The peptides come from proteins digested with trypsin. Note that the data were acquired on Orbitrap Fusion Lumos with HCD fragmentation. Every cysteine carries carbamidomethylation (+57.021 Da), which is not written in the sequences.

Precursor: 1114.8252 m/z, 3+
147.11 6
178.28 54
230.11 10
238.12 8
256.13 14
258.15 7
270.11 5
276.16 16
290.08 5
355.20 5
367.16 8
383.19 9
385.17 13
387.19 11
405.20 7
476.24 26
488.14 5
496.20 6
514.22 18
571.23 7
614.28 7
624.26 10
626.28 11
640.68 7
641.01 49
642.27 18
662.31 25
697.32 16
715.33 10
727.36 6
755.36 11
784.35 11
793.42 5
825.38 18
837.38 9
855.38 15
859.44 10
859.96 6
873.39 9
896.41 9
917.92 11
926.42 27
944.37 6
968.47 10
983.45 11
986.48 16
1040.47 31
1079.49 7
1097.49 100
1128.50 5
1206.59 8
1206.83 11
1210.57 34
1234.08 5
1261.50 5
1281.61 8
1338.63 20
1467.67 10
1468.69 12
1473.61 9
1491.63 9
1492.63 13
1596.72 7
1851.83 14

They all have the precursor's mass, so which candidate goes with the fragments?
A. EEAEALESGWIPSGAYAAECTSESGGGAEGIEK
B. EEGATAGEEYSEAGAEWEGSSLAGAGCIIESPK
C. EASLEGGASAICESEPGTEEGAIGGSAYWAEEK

(C)

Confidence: 99%
Assignments:
147.11 y1 +K
276.16 y2 +E
405.20 y3 +E
476.24 y4 +A
662.31 y5 +W
825.38 y6 +Y
896.41 y7 +A
983.45 y8 +S
1040.47 y9 +G
1097.49 y10 +G
1210.57 y11 +I
1281.61 y12 +A
1338.63 y13 +G
1467.67 y14 +E
1596.72 y15 +E
1851.83 y18 +PGT
926.42 y18^2
715.33 b8
873.39 b10 +SA
986.48 b11 +I
1491.63 b15
258.15 y2-H2O
387.19 y3-H2O
270.11 b3-H2O
383.19 b4-H2O
626.28 b7-H2O
697.32 b8-H2O
784.35 b9-H2O
855.38 b10-H2O
968.47 b11-H2O
1128.50 b12-H2O
1473.61 b15-H2O
230.11 int(ASA)
238.12 int(PGT-H2O)
256.13 int(PGT)
290.08 int(CE)
385.17 int(EPGT)
514.22 int(PGTEE)
571.23 int(PGTEEG)
1492.63 b15+i